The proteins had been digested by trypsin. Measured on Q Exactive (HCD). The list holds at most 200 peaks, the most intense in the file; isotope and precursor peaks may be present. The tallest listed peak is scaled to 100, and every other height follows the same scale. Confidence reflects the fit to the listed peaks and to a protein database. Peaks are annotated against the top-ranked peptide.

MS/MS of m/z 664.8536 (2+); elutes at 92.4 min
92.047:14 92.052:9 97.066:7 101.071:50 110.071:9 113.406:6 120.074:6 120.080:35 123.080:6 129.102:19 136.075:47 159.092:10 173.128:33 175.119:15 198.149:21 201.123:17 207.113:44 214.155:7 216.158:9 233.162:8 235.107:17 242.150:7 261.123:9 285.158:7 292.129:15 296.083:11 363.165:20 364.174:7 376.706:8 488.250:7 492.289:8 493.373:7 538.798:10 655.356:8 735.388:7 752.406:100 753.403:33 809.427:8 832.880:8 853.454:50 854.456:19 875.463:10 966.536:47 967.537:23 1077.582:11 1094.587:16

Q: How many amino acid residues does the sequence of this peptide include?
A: Residues: 11.

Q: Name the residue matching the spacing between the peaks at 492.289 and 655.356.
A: It works out to 163.067, which fits tyrosine (Y) (residue mass 163.063).

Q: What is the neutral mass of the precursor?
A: It is 1327.693 Da, since (m/z − 1.00728) × 2 gives that value.

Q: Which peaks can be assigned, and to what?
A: 175.119: y_1 +R | 492.289: y_4 +IGF | 655.356: y_5 +Y | 752.406: y_6 +P | 376.706: y_6 2+ | 853.454: y_7 +T | 966.536: y_8 +L | 1094.587: y_9 +Q | 235.107: b_2 +AY | 363.165: b_3 +Q | 735.388: y_6-NH3 | 538.798: y_9-H2O 2+ | 207.113: a_2 | 214.155: QL-CO internal | 242.150: QL internal | 261.123: PY internal | 292.129: YQ internal | 101.071: imm. Q | 120.080: imm. F | 136.075: imm. Y | 753.403: y_6 M+1 | 854.456: y_7 M+1 | 967.537: y_8 M+1

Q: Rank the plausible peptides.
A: AYQLTPYIGFR
Chance of being right: 99%

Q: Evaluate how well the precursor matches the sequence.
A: The m/z calculates to 664.8535, so the error is +0.1 ppm.